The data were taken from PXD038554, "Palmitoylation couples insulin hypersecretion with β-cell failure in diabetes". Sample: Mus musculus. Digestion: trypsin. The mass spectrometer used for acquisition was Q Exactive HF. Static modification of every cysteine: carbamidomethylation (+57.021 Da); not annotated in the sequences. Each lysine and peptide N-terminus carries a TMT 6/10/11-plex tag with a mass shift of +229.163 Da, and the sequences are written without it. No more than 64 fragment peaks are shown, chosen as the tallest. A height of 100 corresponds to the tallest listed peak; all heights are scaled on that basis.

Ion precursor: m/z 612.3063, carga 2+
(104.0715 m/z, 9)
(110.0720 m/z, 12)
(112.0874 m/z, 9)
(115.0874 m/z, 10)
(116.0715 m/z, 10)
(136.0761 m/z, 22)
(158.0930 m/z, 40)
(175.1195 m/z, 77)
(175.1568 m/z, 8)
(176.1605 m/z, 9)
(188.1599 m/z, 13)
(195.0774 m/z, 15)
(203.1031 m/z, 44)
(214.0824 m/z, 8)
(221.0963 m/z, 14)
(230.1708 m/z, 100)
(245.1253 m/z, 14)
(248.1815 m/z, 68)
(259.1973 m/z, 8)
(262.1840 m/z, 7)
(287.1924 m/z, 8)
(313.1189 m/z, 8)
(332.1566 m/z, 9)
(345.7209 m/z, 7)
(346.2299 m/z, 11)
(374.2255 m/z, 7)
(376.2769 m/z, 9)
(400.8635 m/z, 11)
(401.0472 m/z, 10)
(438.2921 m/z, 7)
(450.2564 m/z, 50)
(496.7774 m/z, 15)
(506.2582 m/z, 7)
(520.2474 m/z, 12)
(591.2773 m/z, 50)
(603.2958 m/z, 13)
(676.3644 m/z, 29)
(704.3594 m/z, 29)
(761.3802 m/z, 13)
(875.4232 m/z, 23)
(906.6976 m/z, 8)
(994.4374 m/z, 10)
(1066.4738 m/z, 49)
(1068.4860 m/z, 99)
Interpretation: GSCGIGGGSSR
ID confidence: 99%
Chemical formula: C44[13C]4H83N16[15N]O18S | Precursor mass error: +4.3 ppm | Intensity explained: 46% | Backbone bonds with an ion: 7 of 10 | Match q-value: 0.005
Explained peaks:
y(1): 175.1195
y(6): 520.2474
b(1): 287.1924
b(2): 374.2255
b(4): 591.2773
b(5): 704.3594
b(6): 761.3802
b(8): 875.4232
y(1)-NH3: 158.0930
y(2)-NH3: 245.1253
y(3)-NH3: 332.1566
a(1): 259.1973
a(2): 346.2299
a(3): 506.2582
a(5): 676.3644
precursor-H2O^2+: 603.2958
imm(R-NH3): 112.0874
whole tag: 230.1708